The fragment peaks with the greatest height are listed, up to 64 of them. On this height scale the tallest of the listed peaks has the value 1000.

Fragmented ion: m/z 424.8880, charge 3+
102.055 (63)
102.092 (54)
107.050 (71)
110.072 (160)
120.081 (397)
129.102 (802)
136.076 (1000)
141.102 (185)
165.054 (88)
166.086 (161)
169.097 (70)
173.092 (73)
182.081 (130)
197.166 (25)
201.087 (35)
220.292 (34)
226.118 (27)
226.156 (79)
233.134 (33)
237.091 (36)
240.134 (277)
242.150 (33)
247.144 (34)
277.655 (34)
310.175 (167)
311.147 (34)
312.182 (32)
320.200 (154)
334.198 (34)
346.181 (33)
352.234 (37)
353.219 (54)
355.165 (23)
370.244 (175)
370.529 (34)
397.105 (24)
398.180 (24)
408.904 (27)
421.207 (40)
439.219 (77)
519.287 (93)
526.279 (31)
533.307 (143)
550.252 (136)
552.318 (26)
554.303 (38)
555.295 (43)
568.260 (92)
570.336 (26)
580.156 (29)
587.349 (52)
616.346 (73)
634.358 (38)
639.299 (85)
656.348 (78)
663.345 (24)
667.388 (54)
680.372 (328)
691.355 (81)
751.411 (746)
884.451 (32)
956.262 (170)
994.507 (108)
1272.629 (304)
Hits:
  KQIYTAEEKY (confidence 0.99)
Mods: none
Intensity explained: 39%
Cleavages seen: 7 of 9
Organism: Homo sapiens
Precursor neutral mass: 1271.642 Da
Marked peaks: 102.055 -> immonium E, 120.081 -> b_2-H2O++, 136.076 -> immonium Y, 182.081 -> y_1, 240.134 -> b_2-NH3, 310.175 -> y_2, 311.147 -> y_5-H2O++, 352.234 -> b_3-H2O, 353.219 -> b_3-NH3, 370.244 -> b_3, 421.207 -> y_3-H2O, 439.219 -> y_3, 533.307 -> b_4, 550.252 -> y_4-H2O, 568.260 -> y_4, 616.346 -> b_5-H2O, 634.358 -> b_5, 639.299 -> y_5

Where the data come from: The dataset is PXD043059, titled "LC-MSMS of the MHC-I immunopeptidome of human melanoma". Taxonomy: Homo sapiens. The sample: extract: MHC class I immunoprecipitated peptides. Data were acquired on peptides that had not been treated with a protease. Spectra were acquired on orbitrap.